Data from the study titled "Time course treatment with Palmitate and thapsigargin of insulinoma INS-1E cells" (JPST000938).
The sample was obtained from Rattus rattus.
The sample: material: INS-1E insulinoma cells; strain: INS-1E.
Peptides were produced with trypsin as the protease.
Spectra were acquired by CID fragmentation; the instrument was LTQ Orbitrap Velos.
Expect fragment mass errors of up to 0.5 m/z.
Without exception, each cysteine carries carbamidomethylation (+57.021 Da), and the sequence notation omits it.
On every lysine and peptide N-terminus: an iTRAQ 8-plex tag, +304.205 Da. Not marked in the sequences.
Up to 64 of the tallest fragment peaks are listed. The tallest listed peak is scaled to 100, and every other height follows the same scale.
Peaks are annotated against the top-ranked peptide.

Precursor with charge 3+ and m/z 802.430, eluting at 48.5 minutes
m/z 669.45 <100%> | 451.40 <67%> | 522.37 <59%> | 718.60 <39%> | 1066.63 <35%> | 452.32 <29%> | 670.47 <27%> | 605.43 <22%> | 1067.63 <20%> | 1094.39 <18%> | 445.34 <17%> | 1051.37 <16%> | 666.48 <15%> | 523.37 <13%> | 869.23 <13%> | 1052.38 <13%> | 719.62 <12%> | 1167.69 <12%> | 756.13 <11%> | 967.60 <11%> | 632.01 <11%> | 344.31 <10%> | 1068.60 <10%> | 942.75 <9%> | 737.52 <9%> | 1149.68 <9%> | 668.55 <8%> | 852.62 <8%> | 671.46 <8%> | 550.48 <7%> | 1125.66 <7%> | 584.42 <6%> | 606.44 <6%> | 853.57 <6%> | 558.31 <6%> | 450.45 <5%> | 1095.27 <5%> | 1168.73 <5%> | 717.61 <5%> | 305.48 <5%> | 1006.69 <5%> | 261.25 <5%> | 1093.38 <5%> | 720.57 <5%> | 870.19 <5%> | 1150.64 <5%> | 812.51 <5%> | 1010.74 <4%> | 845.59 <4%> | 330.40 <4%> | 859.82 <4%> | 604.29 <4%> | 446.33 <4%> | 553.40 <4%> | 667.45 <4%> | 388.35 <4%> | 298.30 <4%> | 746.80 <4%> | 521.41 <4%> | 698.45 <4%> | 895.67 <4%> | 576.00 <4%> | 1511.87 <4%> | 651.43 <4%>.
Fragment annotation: {"451.40": "y1 +K", "522.37": "y2 +A", "669.45": "y3 +M[+15.9949]", "895.67": "y5 +LI", "1010.74": "y6 +D", "1125.66": "y7 +D", "553.40": "b2 +M[+15.9949]T", "666.48": "b3 +L", "737.52": "b4 +A", "852.62": "b5 +D", "967.60": "b6 +D", "1066.63": "b7 +V", "1167.69": "b8 +T", "584.42": "b8++", "698.45": "b10++ +LD", "756.13": "b11++ +D", "812.51": "b12++ +L", "869.23": "b13++ +I", "942.75": "b14++ +M[+15.9949]", "651.43": "y3-H2O", "1149.68": "b8-H2O", "632.01": "b9-H2O++", "523.37": "y2 M+1", "667.45": "b3 M+1", "1067.63": "b7 M+1", "1150.64": "b8-H2O M+1", "1168.73": "b8 M+1"}
Candidates, best first:
1. M[+15.9949]TLADDVTLDDLIM[+15.9949]AK: 99%
Elemental formula: C89[13C]14H177N23[15N]2O35S2
Theoretical neutral mass: 2404.2691 Da
Matched intensity: 57%
Bonds covered: 14 of 15
Precursor neutral mass: 2404.268 Da
Residues whose order the peaks leave open: M1-T2